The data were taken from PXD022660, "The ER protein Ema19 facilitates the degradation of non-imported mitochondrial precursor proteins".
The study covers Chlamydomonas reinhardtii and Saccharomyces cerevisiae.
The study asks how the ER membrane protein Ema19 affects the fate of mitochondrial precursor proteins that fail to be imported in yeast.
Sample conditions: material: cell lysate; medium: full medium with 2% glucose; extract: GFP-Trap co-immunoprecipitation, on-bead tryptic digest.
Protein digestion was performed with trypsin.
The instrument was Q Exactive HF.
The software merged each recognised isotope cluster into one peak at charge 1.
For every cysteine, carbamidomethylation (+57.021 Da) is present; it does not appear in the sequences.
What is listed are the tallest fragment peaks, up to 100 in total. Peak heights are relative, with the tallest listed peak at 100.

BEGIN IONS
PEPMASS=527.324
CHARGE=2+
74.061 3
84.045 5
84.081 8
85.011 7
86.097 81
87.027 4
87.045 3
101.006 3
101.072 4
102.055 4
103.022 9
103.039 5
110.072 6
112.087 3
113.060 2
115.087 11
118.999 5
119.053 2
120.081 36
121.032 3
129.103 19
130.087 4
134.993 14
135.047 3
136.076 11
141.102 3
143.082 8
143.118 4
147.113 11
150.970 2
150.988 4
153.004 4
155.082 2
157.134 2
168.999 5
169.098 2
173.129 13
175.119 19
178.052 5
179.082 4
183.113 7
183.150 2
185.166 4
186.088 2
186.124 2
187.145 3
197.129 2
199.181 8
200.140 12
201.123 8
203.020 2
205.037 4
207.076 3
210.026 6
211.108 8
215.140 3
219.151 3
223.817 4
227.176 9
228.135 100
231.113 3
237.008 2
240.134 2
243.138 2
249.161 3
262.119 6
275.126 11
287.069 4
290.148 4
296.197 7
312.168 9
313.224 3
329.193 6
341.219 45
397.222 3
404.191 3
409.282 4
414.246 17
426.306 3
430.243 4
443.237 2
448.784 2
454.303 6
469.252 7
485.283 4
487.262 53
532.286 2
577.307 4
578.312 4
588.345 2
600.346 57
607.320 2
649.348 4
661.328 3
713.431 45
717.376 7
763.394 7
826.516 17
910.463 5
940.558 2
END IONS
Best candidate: INILIGTPGR
Est. probability: 99%
Alternative assignments: nothing close
Modifications: none
Elemental formula: C47H84N14O13
Monoisotopic mass: 1052.6342 Da
Bond coverage: 8 of 9
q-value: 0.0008
Protein's organism: Saccharomyces cerevisiae
Precursor neutral mass: 1052.633 Da
Residues the ladder does not order: P8-G9
Fragment assignments:
74.061 immonium T
86.097 immonium L/I
112.087 immonium R-NH3
155.082 int PG
175.119 y1
199.181 int IL-CO
200.140 a2
211.108 b2-NH3
227.176 int IL
228.135 b2
312.168 y3-NH3
313.224 a3
329.193 y3
341.219 b3
426.306 a4
430.243 y4
454.303 b4
469.252 y5-H2O
487.262 y5
600.346 y6
713.431 y7
826.516 y8
940.558 y9